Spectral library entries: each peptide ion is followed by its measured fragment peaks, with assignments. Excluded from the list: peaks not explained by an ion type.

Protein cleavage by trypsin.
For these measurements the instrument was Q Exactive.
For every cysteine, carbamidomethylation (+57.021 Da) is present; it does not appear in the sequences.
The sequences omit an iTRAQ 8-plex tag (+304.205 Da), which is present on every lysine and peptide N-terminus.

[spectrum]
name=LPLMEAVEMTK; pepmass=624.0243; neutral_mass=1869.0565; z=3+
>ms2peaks
• 102.055 — 215 "imm. E"
• 104.053 — 302 "imm. M"
• 183.148 — 51 "internal PL-CO"
• 211.143 — 60 "internal PL"
• 261.090 — 93 "internal ME"
• 305.209 — 174 "cleaved tag"
• 418.292 — 999 "b1"
• 451.314 — 404 "y1"
• 552.363 — 352 "y2"
• 600.439 — 59 "a3"
• 628.426 — 482 "b3"
• 683.398 — 67 "y3"
• 759.471 — 190 "b4"
• 812.438 — 85 "y4"
• 888.505 — 216 "b5"
• 959.539 — 215 "b6"
Confidence: 99%

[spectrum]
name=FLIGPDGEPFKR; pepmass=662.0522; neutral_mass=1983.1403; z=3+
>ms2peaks
• 158.092 — 105 "y1-NH3"
• 175.119 — 902 "y1"
• 305.209 — 250 "cleaved tag"
• 424.279 — 136 "a1"
• 426.273 — 620 "y4++"
• 452.275 — 999 "b1"
• 519.301 — 570 "y6++"
• 537.368 — 98 "a2"
• 565.363 — 725 "b2"
• 625.344 — 108 "y8++"
• 625.848 — 113 "y8++ isotope"
• 653.851 — 455 "y9++"
• 678.440 — 377 "b3"
• 710.393 — 341 "y10++"
• 766.932 — 152 "y11++"
• 851.537 — 449 "y4"
• 1037.598 — 129 "y6"
• 1306.678 — 261 "y9"
• 1307.686 — 299 "y9 isotope"
• 1419.771 — 136 "y10"
Confidence: 99%

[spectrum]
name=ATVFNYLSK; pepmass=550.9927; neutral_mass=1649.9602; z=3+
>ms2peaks
• 136.075 — 999 "imm. Y"
• 173.128 — 26 "internal TV-CO"
• 201.123 — 23 "internal TV"
• 262.117 — 171 "internal FN"
• 305.209 — 75 "cleaved tag"
• 376.245 — 318 "b1"
• 451.312 — 229 "y1"
• 459.282 — 273 "b2-H2O"
• 477.293 — 328 "b2"
• 538.346 — 663 "y2"
• 548.365 — 102 "a3"
• 558.351 — 155 "b3-H2O"
• 576.361 — 498 "b3"
• 651.426 — 152 "y3"
• 695.431 — 40 "a4"
• 723.427 — 215 "b4"
• 809.474 — 36 "a5"
• 837.470 — 461 "b5"
• 1000.531 — 41 "b6"
Confidence: 99%

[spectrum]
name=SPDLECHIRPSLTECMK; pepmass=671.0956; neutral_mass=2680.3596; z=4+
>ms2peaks
• 102.055 — 309 "imm. E"
• 104.053 — 239 "imm. M"
• 110.071 — 377 "imm. H"
• 133.043 — 569 "imm. C(cam)"
• 157.096 — 70 "internal PS-CO"
• 185.092 — 42 "internal PS"
• 213.087 — 135 "internal PD"
• 298.095 — 42 "internal CH"
• 305.209 — 229 "cleaved tag"
• 392.241 — 611 "b1"
• 451.314 — 999 "y1"
• 572.268 — 85 "b7++"
• 582.355 — 432 "y2"
• 604.320 — 767 "b3"
• 647.330 — 96 "b14+++"
• 706.861 — 42 "b9++"
• 717.405 — 181 "b4"
• 742.381 — 213 "y3"
• 769.917 — 85 "y10++"
• 798.905 — 70 "b11++"
• 838.446 — 68 "y11++"
• 838.942 — 80 "y11++ isotope"
• 846.442 — 203 "b5"
• 855.444 — 74 "b12++"
• 871.424 — 83 "y4"
• 896.957 — 116 "b13-H2O++"
• 905.958 — 78 "b13++"
• 970.488 — 163 "b14++"
• 1006.476 — 102 "b6"
Confidence: 99%

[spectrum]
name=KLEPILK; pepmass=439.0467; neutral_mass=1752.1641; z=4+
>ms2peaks
• 305.209 — 179 "cleaved tag"
• 340.186 — 65 "internal LEP"
• 369.256 — 999 "b1++"
• 425.798 — 841 "b2++"
• 451.313 — 850 "y1"
• 538.845 — 581 "b4++"
• 564.398 — 222 "y2"
• 595.384 — 118 "b5++"
• 677.481 — 65 "y3"
Confidence: 95%